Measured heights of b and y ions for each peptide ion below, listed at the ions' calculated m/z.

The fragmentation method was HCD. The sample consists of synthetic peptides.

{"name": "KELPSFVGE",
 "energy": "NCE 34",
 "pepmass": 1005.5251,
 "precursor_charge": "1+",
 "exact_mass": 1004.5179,
 "peaks": {"148.060": [5, "y1"],"205.082": [6, "y2"],"258.145": [12, "b2"],"304.150": [10, "y3"],"371.229": [42, "b3"],"451.219": [10, "y4"],"555.314": [13, "b5"],"635.304": [100, "y6"],"702.382": [36, "b6"],"748.388": [19, "y7"],"801.451": [60, "b7"],"858.472": [13, "b8"]}}

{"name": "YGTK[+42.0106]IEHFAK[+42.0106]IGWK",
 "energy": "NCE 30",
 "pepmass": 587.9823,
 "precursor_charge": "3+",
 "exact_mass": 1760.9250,
 "peaks": {"147.113": [27, "y1"],"221.092": [23, "b2"],"333.192": [8, "y2"],"390.214": [22, "y3"],"436.219": [2, "b7++"],"446.258": [1, "y7++"],"503.298": [14, "y4"],"509.753": [2, "b8++"],"514.787": [16, "y8++"],"579.309": [16, "y9++"],"605.329": [2, "b5"],"630.325": [2, "b10++"],"635.851": [24, "y10++"],"673.403": [12, "y5"],"715.377": [2, "b12++"],"720.904": [33, "y11++"],"744.440": [29, "y6"],"771.427": [41, "y12++"],"799.938": [100, "y13++"],"871.431": [3, "b7"],"891.509": [28, "y7"],"1028.568": [13, "y8"],"1157.610": [8, "y9"],"1259.642": [2, "b10"],"1270.694": [3, "y10"]}}

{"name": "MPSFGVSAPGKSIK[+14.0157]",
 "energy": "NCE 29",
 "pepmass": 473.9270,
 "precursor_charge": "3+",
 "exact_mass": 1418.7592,
 "peaks": {"161.128": [5, "y1"],"229.101": [7, "b2"],"316.133": [5, "b3"],"322.211": [75, "y6++"],"357.729": [6, "y7++"],"361.245": [8, "y3"],"401.245": [9, "y8++"],"450.779": [8, "y9++"],"479.290": [28, "y10++"],"489.340": [3, "y4"],"520.222": [5, "b5"],"546.361": [20, "y5"],"552.824": [40, "y11++"],"596.340": [54, "y12++"],"619.291": [4, "b6"],"643.414": [94, "y6"],"644.867": [100, "y13++"],"706.323": [4, "b7"],"714.451": [20, "y7"],"777.360": [2, "b8"],"801.483": [67, "y8"],"900.551": [7, "y9"],"957.573": [26, "y10"],"1104.641": [9, "y11"],"1191.673": [6, "y12"]}}

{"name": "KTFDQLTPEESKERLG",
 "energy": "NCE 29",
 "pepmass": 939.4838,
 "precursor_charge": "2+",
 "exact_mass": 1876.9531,
 "peaks": {"230.150": [7, "b2"],"345.224": [13, "y3"],"377.218": [6, "b3"],"492.245": [23, "b4"],"620.304": [6, "b5"],"689.394": [14, "y6"],"733.388": [14, "b6"],"818.437": [13, "y7"],"824.912": [9, "y14++"],"834.436": [28, "b7"],"875.436": [12, "y15++"],"1044.532": [100, "y9"],"1145.580": [58, "y10"],"1258.664": [22, "y11"],"1386.722": [23, "y12"],"1501.749": [9, "y13"]}}

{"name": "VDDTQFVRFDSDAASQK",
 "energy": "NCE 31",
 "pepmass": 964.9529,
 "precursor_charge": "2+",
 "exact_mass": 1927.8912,
 "peaks": {"147.113": [52, "y1"],"215.103": [12, "b2"],"275.171": [40, "y2"],"330.130": [13, "b3"],"362.203": [93, "y3"],"431.177": [17, "b4"],"433.241": [32, "y4"],"504.278": [80, "y5"],"559.236": [13, "b5"],"612.288": [8, "b10++"],"706.337": [45, "y7"],"713.318": [15, "b12++"],"748.836": [15, "b13++"],"800.392": [100, "y14++"],"805.373": [11, "b7"],"821.364": [7, "y8"],"857.905": [87, "y15++"],"915.419": [23, "y16++"],"961.474": [20, "b8"],"968.432": [12, "y9"],"1124.533": [13, "y10"],"1223.601": [59, "y11"],"1370.670": [12, "y12"],"1425.628": [90, "b12"],"1496.665": [27, "b13"],"1567.702": [52, "b14"],"1654.734": [24, "b15"]}}

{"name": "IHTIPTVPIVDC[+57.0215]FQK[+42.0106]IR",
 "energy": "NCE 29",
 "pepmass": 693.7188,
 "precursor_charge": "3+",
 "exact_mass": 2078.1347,
 "peaks": {"175.119": [38, "y1"],"251.150": [14, "b2"],"288.203": [22, "y2"],"352.198": [19, "b3"],"381.729": [5, "b7++"],"430.255": [21, "b8++"],"458.309": [30, "y3"],"465.282": [22, "b4"],"586.367": [41, "y4"],"659.353": [57, "y10++"],"663.382": [14, "b6"],"733.436": [34, "y5"],"762.451": [81, "b7"],"893.466": [45, "y6"],"972.588": [19, "b9"],"1008.493": [100, "y7"],"1107.562": [72, "y8"],"1220.646": [14, "y9"],"1317.698": [21, "y10"]}}

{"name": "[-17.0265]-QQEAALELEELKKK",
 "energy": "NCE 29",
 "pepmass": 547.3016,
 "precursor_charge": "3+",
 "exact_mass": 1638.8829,
 "peaks": {"147.113": [8, "y1"],"240.098": [76, "b2"],"275.208": [8, "y2"],"369.140": [39, "b3"],"387.740": [3, "y6++"],"403.303": [5, "y3"],"440.178": [21, "b4"],"444.282": [15, "y7++"],"508.803": [35, "y8++"],"511.215": [8, "b5"],"516.387": [5, "y4"],"565.345": [84, "y9++"],"600.864": [100, "y10++"],"624.299": [1, "b6"],"636.382": [85, "y11++"],"645.429": [8, "y5"],"700.903": [79, "y12++"],"774.472": [12, "y6"],"887.556": [15, "y7"],"1016.599": [11, "y8"],"1129.683": [3, "y9"]}}

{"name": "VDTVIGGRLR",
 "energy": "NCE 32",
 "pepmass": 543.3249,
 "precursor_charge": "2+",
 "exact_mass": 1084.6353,
 "peaks": {"175.119": [14, "y1"],"215.103": [11, "b2"],"279.677": [2, "y5++"],"288.203": [3, "y2"],"316.150": [21, "b3"],"336.219": [6, "y6++"],"385.753": [5, "y7++"],"415.219": [5, "b4"],"436.277": [100, "y8++"],"493.791": [10, "y9++"],"501.326": [2, "y4"],"528.303": [2, "b5"],"558.347": [21, "y5"],"671.431": [20, "y6"],"770.500": [4, "y7"],"798.447": [4, "b8"],"871.547": [3, "y8"],"911.531": [3, "b9"],"986.574": [2, "y9"]}}

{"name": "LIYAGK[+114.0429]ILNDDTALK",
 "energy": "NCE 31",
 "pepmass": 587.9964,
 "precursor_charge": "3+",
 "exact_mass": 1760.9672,
 "peaks": {"147.113": [23, "y1"],"227.175": [88, "b2"],"260.197": [17, "y2"],"331.234": [12, "y3"],"380.721": [2, "b6++"],"390.239": [13, "b3"],"432.282": [23, "y4"],"445.235": [2, "y8++"],"461.276": [3, "b4"],"518.297": [2, "b5"],"547.309": [18, "y5"],"622.846": [24, "y10++"],"651.357": [56, "y11++"],"662.336": [28, "y6"],"686.875": [31, "y12++"],"751.896": [2, "b13++"],"760.435": [26, "b6"],"768.407": [85, "y13++"],"776.378": [84, "y7"],"824.949": [8, "y14++"],"873.519": [4, "b7"],"889.463": [100, "y8"],"1002.547": [75, "y9"],"1244.684": [2, "y10"],"1301.706": [10, "y11"],"1372.743": [3, "y12"]}}